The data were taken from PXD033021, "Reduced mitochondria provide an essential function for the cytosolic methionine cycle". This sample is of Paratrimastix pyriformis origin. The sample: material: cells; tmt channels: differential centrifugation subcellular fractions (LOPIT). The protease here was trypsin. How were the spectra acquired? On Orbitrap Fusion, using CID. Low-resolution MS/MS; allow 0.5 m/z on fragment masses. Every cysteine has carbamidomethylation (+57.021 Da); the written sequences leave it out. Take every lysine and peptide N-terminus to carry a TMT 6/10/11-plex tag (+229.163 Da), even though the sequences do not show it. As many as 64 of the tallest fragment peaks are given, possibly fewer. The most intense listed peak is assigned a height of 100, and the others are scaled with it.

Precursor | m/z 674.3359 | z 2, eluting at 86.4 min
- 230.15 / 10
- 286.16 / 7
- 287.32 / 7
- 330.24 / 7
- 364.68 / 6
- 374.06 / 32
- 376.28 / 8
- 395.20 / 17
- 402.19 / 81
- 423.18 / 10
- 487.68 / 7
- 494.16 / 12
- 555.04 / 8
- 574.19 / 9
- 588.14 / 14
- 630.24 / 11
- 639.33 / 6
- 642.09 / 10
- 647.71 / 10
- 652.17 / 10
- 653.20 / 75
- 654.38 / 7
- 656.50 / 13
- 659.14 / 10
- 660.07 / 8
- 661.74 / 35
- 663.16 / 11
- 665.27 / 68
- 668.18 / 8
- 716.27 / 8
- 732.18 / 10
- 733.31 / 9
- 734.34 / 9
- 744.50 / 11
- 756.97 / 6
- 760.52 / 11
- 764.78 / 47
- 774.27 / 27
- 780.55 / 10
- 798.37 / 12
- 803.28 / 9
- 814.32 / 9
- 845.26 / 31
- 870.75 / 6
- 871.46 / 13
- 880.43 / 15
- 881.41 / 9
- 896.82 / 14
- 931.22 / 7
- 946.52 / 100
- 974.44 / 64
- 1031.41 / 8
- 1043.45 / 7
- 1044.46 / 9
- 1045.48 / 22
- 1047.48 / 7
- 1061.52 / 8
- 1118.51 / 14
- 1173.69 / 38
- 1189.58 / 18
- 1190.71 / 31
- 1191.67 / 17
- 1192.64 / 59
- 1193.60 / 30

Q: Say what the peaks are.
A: 574.19 is y_5, 760.52 is y_6 +W, 946.52 is y_7 +W, 1061.52 is y_8 +D, 287.32 is b_1 +G, 402.19 is b_2 +D, 588.14 is b_3 +W, 774.27 is b_4 +W, 845.26 is b_5 +A, 974.44 is b_6 +E, 1045.48 is b_7 +A, 1173.69 is b_8 +Q, 286.16 is y_2-NH3, 1043.45 is y_8-H2O, 1044.46 is y_8-NH3, 374.06 is y_3 or a_2, 665.27 is precursor-H2O²⁺

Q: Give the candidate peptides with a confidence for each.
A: GDWWAEAQR [99%]

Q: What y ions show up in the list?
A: y5, y6, y7 and y8.